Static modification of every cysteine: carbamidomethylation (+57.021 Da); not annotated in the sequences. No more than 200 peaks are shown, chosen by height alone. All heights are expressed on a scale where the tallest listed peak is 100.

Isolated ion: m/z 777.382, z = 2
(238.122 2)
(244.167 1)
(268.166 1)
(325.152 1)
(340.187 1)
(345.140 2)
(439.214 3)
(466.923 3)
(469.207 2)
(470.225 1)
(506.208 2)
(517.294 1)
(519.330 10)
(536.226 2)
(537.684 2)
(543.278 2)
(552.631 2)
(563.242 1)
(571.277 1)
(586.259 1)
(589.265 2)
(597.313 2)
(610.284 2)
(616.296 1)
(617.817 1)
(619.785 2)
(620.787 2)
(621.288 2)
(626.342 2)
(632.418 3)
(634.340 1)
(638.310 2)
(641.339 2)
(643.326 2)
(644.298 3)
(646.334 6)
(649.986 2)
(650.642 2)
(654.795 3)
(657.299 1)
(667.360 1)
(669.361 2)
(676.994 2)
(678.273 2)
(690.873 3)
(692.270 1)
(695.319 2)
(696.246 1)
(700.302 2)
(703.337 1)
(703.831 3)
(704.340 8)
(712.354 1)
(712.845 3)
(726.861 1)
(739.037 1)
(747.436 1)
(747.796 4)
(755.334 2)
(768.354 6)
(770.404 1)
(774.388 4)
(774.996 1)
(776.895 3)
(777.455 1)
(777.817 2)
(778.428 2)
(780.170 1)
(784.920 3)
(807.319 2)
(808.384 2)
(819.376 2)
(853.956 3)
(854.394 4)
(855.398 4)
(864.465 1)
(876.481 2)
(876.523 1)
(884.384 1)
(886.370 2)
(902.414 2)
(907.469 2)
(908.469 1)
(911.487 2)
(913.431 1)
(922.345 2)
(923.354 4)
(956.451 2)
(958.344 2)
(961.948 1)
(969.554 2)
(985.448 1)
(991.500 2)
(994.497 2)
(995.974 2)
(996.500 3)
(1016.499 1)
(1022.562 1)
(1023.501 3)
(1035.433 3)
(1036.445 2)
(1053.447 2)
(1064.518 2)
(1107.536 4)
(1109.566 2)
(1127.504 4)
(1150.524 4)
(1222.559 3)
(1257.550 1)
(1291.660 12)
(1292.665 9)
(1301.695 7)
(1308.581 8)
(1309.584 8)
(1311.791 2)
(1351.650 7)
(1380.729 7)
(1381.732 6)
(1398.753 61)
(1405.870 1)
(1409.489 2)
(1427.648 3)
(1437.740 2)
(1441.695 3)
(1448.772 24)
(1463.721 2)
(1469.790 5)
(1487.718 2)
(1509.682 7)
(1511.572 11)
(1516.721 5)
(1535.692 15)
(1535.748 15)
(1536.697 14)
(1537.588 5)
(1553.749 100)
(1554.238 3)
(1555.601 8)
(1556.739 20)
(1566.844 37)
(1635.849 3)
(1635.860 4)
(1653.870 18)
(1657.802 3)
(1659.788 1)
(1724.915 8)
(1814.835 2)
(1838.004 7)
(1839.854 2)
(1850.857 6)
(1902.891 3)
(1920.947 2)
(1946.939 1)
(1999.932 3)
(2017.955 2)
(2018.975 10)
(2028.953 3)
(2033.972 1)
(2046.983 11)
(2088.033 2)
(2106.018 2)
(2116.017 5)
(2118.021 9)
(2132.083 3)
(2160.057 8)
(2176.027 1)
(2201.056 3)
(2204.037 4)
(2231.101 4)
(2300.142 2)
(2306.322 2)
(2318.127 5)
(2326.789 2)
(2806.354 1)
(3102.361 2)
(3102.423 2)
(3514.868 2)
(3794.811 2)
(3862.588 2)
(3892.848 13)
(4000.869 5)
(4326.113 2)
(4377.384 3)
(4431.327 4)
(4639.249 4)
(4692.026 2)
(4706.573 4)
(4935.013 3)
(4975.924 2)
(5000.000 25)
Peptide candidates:
1. FDGKDDEDLPFKK [90%]
Modifications: none
Formula: C70H104N16O24
Theoretical neutral mass: 1552.7409 Da
Bonds covered: 9 of 12
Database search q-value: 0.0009
Ion assignments: y4 (519.330); b5 (563.242); y10++ (617.817); y5 (632.418); y11++ (646.334); b6 (678.273); b12-H2O++ (695.319); y12++ (703.831); b12++ (704.340); y6 (747.436); b7 (807.319); y7 (876.481); b8 (922.345); y8 (991.500); b9 (1035.433); b9 M+1 (1036.445); y11 (1291.660); y11 M+1 (1292.665); precursor (1553.749)

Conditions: The sample under study is from Adineta vaga. For digestion, trypsin was used. Mass spectrometer: timsTOF Pro.